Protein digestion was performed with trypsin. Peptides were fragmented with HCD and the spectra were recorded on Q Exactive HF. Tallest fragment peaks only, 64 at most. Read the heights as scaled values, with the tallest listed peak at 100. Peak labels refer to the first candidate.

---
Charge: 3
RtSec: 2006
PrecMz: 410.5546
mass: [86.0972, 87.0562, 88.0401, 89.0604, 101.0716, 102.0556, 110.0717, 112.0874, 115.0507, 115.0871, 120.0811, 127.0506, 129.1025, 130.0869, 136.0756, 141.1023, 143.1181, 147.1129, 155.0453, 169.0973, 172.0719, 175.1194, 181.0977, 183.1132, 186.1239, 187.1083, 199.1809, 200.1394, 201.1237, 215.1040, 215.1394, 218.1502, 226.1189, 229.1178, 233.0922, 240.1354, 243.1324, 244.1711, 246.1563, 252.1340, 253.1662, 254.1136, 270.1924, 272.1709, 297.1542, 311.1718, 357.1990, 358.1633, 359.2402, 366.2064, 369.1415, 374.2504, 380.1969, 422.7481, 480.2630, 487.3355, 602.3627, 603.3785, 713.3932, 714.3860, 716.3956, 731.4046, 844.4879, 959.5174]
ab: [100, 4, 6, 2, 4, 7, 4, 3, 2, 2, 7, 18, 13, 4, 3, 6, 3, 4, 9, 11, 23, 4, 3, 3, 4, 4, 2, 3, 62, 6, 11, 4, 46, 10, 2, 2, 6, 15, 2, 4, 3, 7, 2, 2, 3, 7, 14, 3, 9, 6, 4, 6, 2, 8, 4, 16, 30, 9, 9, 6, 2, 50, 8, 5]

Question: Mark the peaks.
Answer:
147.1129 → y1 +K
218.1502 → y2 +A
374.2504 → y3 +R
487.3355 → y4 +L
244.1711 → y4^2+
602.3627 → y5 +D
731.4046 → y6 +E
366.2064 → y6^2+
844.4879 → y7 +I
422.7481 → y7^2+
959.5174 → y8 +D
480.2630 → y8^2+
172.0719 → b2 +GN
129.1025 → y1-18
130.0869 → y1-17
200.1394 → y2-18
201.1237 → y2-17
713.3932 → y6-18
357.1990 → y6-18^2+
155.0453 → b2-17
254.1136 → b3-17
369.1415 → b4-17
187.1083 → VD-28 internal
215.1040 → VD internal
215.1394 → IE-28 internal
229.1178 → DI internal
243.1324 → IE internal
270.1924 → LR internal
358.1633 → DIE internal
86.0972 → immonium L/I
87.0562 → immonium N
88.0401 → immonium D
102.0556 → immonium E
112.0874 → immonium R-17

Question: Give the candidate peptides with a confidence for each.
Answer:
1) GNVDIEDLRAK (99%)

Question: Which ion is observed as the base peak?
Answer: The peak at m/z 86.0972 is the ion immonium L/I, which here means the immonium ion of leucine or isoleucine.

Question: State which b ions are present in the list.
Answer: b2.